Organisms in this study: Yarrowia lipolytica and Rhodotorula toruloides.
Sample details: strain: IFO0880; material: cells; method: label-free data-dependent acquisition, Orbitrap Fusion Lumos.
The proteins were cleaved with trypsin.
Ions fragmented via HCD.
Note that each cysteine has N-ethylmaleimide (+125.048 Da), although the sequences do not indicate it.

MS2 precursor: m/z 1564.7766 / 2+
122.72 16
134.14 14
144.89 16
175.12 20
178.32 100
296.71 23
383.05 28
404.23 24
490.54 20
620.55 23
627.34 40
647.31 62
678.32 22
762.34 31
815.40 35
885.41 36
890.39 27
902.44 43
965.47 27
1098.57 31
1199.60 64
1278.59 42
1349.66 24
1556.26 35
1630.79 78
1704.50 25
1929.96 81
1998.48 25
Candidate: SQLNLAGMSPVTPTTPLAASTSLQDGGEGTAR (confidence 90%)
Mods: none
Molecular formula: C130H218N38O49S
Calculated mass: 3127.5456 Da
Share of listed intensity explained: 67%
Bond coverage: 12 of 31
Precursor neutral mass: 3127.539 Da
Residues the ladder does not order: S1-A6, G7-M8, P10-V11, P13-T15, P16-A19, S20-L23, G26-E28, G29-A31
Fragment assignments:
175.12,y1
404.23,y4
647.31,y7
762.34,y8
890.39,y9
1278.59,y13
1630.79,y17
1929.96,y20
965.47,y20^2
627.34,b6
815.40,b8
902.44,b9
1098.57,b11
1199.60,b12
885.41,b9-NH3
1556.26,prec-NH3^2